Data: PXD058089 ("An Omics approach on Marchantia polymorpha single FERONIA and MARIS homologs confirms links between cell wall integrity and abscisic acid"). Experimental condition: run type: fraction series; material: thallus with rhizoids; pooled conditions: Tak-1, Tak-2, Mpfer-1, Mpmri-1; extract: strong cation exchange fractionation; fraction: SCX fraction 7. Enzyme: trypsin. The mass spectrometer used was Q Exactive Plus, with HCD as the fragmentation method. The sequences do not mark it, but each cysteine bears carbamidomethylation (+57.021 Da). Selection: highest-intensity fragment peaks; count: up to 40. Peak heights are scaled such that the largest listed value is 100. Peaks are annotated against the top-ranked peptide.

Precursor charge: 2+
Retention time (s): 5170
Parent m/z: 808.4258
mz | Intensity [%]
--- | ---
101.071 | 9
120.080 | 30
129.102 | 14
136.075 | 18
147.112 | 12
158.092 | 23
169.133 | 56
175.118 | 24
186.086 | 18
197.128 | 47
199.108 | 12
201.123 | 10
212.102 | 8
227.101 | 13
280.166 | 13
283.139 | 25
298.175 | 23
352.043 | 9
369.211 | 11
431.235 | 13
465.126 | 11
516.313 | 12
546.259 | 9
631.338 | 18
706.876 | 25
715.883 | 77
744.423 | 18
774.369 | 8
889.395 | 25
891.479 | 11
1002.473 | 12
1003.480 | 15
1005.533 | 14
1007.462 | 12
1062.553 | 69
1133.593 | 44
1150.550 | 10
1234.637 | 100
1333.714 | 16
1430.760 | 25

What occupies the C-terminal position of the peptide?
Arginine, R.

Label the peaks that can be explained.
- y11+, 1234.637
- y13++, 715.883
- y9+, 1062.553
- int. PV-CO, 169.133
- int. PV, 197.128
- y10+, 1133.593
- imm(F), 120.080
- y13+, 1430.760
- y13-H2O++, 706.876
- b3+, 283.139
- y1+, 175.118
- a2+, 158.092
- int. PVT, 298.175
- y5+, 631.338
- b2+, 186.086
- y6+, 744.423
- y12+, 1333.714
- y8+, 1005.533
- int. PVT-H2O, 280.166
- y4+, 516.313
- int. APVT, 369.211
- int. VT, 201.123

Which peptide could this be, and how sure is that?
* NAPVTAGNFIDLVER (99%)

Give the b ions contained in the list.
b2 and b3.